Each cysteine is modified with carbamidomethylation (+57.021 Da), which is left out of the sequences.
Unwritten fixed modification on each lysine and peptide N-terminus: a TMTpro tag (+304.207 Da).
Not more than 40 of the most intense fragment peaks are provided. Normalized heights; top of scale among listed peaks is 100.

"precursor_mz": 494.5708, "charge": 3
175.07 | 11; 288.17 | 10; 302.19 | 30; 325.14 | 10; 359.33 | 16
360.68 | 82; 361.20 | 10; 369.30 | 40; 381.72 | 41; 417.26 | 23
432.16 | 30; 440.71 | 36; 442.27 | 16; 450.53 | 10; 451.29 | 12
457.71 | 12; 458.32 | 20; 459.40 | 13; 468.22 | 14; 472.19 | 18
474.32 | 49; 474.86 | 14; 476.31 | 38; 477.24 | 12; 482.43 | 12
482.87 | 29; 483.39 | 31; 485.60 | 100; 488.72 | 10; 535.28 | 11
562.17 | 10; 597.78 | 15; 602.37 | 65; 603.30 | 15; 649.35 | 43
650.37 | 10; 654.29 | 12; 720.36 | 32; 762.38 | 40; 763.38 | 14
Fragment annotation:
m/z 175.07: y1 +R
m/z 288.17: y2 +L
m/z 359.33: y3 +A
m/z 474.32: y4 +D
m/z 602.37: y5 +Q
m/z 762.38: y6 +C
m/z 381.72: y6 2+
m/z 417.26: y7 2+ +A
m/z 535.28: b2 +DD
m/z 649.35: b3 +N
m/z 720.36: b4 +A
m/z 440.71: b5 2+ +C
m/z 562.17: b7 2+ +QD
m/z 597.78: b8 2+ +A
m/z 654.29: b9 2+ +L
m/z 488.72: parent-H2O 3+
m/z 603.30: y5 M+1
m/z 650.37: b3 M+1
m/z 763.38: y6 M+1
Best match: DDNACQDALR
Confidence: 0.99
Modifications: only the fixed ones; Theoretical neutral mass: 1480.6901 Da; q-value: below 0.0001; Protein match: methylmalonyl-CoA mutase (KY5_0406, A0A291Q1Q7); Organism: Streptomyces formicae; Neutral mass: 1480.691 Da; Stretches of unproven order: D1-D2

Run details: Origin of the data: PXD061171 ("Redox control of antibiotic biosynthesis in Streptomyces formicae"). Derived from Streptomyces formicae. Experimental condition: material: whole-cell biomass; medium: SFM agar; time: 5 days growth. Digestion of the proteins employed trypsin. The instrument in this experiment was Orbitrap Eclipse; ions were fragmented by CID. Fragment m/z values are accurate only to about 0.5.